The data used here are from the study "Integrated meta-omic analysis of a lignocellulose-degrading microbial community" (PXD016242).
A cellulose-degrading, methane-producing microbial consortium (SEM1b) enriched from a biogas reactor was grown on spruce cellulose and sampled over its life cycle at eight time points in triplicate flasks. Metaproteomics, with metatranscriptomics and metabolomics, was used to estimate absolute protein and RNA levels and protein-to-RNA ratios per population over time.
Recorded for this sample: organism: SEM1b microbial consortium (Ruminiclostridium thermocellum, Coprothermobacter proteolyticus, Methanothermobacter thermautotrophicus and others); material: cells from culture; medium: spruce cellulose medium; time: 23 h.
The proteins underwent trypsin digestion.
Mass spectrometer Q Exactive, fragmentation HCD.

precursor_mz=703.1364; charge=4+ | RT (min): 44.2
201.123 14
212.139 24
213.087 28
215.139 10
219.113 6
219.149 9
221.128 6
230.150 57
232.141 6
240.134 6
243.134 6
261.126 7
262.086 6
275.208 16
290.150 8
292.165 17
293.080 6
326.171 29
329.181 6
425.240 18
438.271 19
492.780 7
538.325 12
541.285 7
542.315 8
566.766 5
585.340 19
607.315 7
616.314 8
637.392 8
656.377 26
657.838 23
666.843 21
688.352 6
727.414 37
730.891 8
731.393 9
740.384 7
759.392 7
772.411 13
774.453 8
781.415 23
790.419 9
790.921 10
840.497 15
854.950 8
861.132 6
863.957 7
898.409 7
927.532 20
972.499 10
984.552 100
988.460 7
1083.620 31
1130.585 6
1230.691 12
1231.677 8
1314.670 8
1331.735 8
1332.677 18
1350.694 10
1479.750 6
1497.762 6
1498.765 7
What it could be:
* TKPDIVLVHGDTTTTFVGSLAAFYKK (prob. 0.99)
Modified residues: none; Chemical formula: C130H205N31O38; Bonds covered: 13 of 25; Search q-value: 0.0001; From protein: UDP-N-acetylglucosamine 2-epimerase (non-hydrolyzing) (Cthe_2601, A3DIM2); Residues: 88-113; Neutral mass: 2808.516 Da; Order not fixed by the main ion series: T1-K2, P3-V8, H9-T14
Identified fragments:
984.552,y(9)+
230.150,b(2)+
727.414,y(6)+
1083.620,y(10)+
326.171,internal-PDI
213.087,internal-PD
656.377,y(5)+
212.139,b(2)-H2O+
781.415,b(15)-H2O++
927.532,y(8)+
585.340,y(4)+
438.271,y(3)+
425.240,internal-PDIV
292.165,internal-YK
275.208,y(2)+
840.497,y(7)+
201.123,internal-SL
538.325,internal-PDIVL
1230.691,y(11)+
790.921,b(15)++ iso1
972.499,y(18)++
790.419,b(15)++
731.393,b(14)-H2O++ iso1
730.891,b(14)-H2O++
637.392,internal-PDIVLV
854.950,b(16)-H2O++
1331.735,y(12)+
290.150,internal-AAF
542.315,y(10)++
492.780,y(9)++
863.957,b(16)++
329.181,internal-GSLA
219.113,internal-AF